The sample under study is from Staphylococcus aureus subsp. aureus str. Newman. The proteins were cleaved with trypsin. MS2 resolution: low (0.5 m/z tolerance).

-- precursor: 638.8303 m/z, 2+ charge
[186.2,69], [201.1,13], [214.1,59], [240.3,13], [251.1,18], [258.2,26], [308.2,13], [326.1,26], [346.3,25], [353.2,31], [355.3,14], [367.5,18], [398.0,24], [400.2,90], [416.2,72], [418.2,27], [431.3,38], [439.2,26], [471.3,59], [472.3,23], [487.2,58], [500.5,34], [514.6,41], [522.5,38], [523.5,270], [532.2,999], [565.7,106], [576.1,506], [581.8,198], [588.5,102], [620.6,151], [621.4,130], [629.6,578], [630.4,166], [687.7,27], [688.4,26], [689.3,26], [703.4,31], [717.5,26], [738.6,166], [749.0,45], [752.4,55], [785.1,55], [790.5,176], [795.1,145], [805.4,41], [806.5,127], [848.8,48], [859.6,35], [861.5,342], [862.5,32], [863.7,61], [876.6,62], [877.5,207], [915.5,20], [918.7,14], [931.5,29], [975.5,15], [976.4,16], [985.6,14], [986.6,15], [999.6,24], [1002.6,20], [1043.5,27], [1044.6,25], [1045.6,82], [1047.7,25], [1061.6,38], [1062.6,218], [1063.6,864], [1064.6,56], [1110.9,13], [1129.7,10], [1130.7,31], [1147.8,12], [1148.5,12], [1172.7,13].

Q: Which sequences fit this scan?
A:
#1 NVWASDIESKK | 0.99

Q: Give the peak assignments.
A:
m/z 186.2: a2
m/z 214.1: b2
m/z 258.2: y2-NH3
m/z 400.2: b3
m/z 439.2: y8(2+)
m/z 471.3: b4
m/z 472.3: b4 M+1
m/z 523.5: y9-H2O(2+)
m/z 532.2: y9(2+)
m/z 565.7: b10(2+)
m/z 581.8: y10(2+)
m/z 629.6: precursor-H2O(2+)
m/z 806.5: y7
m/z 859.6: y8-H2O
m/z 877.5: y8
m/z 915.5: b8
m/z 1002.6: b9
m/z 1045.6: y9-H2O
m/z 1063.6: y9
m/z 1064.6: y9 M+1
m/z 1130.7: b10

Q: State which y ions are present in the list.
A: y7, y8, y9 and y10.

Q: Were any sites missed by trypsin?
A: The chain stayed uncut after K10, which makes 1.

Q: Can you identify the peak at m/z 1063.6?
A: For m/z 1063.6, the assignment is y9: the last 9 residues (WASDIESKK), charge 1+.

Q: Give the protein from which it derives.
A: 5-methyltetrahydropteroyltriglutamate--homocysteine methyltransferase (metE, A0AA40MJ32), residues 290 to 300.